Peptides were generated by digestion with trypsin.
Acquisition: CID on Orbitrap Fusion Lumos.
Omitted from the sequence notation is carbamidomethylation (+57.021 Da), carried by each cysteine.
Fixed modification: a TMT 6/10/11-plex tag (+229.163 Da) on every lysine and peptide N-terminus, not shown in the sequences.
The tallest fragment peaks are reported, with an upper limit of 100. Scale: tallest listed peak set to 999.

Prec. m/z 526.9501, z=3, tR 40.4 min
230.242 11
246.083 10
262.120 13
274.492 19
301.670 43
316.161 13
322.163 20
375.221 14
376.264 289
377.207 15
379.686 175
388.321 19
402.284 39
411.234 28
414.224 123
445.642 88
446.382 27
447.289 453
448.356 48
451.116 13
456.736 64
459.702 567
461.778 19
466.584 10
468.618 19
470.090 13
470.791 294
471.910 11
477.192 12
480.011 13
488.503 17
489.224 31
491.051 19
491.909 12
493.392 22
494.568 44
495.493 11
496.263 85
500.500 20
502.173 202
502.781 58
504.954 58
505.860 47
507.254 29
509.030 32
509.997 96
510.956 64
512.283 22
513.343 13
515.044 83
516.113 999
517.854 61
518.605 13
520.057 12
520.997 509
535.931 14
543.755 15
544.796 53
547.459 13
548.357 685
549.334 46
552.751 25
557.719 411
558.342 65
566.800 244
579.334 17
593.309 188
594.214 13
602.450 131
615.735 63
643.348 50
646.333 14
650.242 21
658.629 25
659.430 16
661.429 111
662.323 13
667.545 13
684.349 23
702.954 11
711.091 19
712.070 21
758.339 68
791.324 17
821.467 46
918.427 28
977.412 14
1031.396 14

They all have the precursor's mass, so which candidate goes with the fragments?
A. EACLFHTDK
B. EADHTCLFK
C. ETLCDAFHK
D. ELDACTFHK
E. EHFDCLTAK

EHFDCLTAK, candidate E. In terms of matched b and y ions, the counts are 1 for A, 1 for B, 2 for C, 2 for D and 12 for E.

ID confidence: near certain, 99%
Peak annotations: 322.163 -> b3++, 376.264 -> y1+, 379.686 -> b4++, 411.234 -> y5++, 447.289 -> y2+, 459.702 -> b5++, 496.263 -> b2+, 507.254 -> b6-H2O++, 548.357 -> y3+, 643.348 -> b3+, 661.429 -> y4+, 758.339 -> b4+, 821.467 -> y5+, 918.427 -> b5+